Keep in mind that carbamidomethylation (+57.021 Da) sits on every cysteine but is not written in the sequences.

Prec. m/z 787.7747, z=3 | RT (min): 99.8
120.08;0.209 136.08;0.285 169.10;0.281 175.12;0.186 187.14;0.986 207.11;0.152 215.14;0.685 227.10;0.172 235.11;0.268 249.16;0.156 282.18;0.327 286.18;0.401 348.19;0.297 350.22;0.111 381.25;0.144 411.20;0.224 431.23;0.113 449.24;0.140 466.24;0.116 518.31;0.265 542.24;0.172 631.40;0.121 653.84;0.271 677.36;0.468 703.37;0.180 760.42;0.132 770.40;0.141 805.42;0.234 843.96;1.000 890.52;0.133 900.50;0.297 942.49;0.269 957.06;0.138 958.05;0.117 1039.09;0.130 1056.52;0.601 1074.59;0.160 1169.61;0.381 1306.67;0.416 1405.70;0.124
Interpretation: TLAYLLPAIVHINHQPYLER
Confidence in the match: 99%
Theoretical neutral mass: 2360.3005 Da
Precursor error: +0.8 ppm
Bond coverage: 13 of 19
Organism: Homo sapiens
Neutral mass: 2360.302 Da
Order not fixed by the main ion series: T1-L2, P7-I9, P16-E19
Marked peaks:
175.12,y1+
677.36,y5+
805.42,y6+
942.49,y7+
1056.52,y8+
1169.61,y9+
1306.67,y10+
653.84,y10++
703.37,y11++
843.96,y14++
900.50,y15++
215.14,b2+
286.18,b3+
449.24,b4+
431.23,b4-H2O+
187.14,a2+
169.10,int(PA)
207.11,int(AY-CO)
235.11,int(AY)
282.18,int(LPA)
348.19,int(LAY)
350.22,int(IVH)
381.25,int(PAIV)
518.31,int(PAIVH)
136.08,Y immonium

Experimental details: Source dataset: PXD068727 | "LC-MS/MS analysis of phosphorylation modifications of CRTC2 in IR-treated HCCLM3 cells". Sample species: Homo sapiens. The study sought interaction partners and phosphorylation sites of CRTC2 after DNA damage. Experimental condition: strain: HCCLM3; material: cells; treatment: ionizing irradiation; extract: CRTC2 pull-down, tryptic digest. The digesting enzyme was trypsin. The instrument in this experiment was Orbitrap Eclipse; ions were fragmented by HCD.